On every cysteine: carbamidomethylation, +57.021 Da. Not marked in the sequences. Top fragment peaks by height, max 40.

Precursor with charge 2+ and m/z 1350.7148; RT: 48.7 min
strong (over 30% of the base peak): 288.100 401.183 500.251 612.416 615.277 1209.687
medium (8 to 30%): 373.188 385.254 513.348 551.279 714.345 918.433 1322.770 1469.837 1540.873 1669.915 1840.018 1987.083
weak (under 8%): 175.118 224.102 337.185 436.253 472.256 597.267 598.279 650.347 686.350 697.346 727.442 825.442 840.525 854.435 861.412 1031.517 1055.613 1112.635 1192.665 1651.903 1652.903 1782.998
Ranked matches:
#1 [Acetyl]-GGMIVDVFGIEAFLPGSQIDVKPIR [90%]
Mods: acetylation on the N-terminus | Monoisotopic mass: 2699.4357 Da | Backbone bonds with an ion: 20 of 24 | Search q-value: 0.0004 | Protein: 30S ribosomal protein S1 (rpsA, A5FG81) | Residues: 143-167 | Organism: Flavobacterium johnsoniae | Measured neutral mass: 2699.415 Da
Peak identities:
mz,ion
175.118,y1
288.100,b3
373.188,a4
385.254,y3
401.183,b4
472.256,a5
500.251,b5
513.348,y4
597.267,b6-H2O
598.279,internal PGSQID
612.416,y5
615.277,b6
686.350,a7
714.345,b7
727.442,y6
840.525,y7
861.412,b8
918.433,b9
1031.517,b10
1055.613,y9
1112.635,y10
1192.665,y11-NH3
1209.687,y11
1322.770,y12
1469.837,y13
1540.873,y14
1651.903,y15-H2O
1652.903,y15-NH3
1669.915,y15
1782.998,y16
1840.018,y17
1987.083,y18

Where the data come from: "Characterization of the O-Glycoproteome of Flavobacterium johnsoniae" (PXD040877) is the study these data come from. The sample material stems from Flavobacterium johnsoniae UW101. Experimental condition: strain: UW101; material: soluble fraction; extract: SDS-PAGE gel bands, trypsin digest. Digestion: trypsin. Instrument used: Orbitrap Fusion Lumos.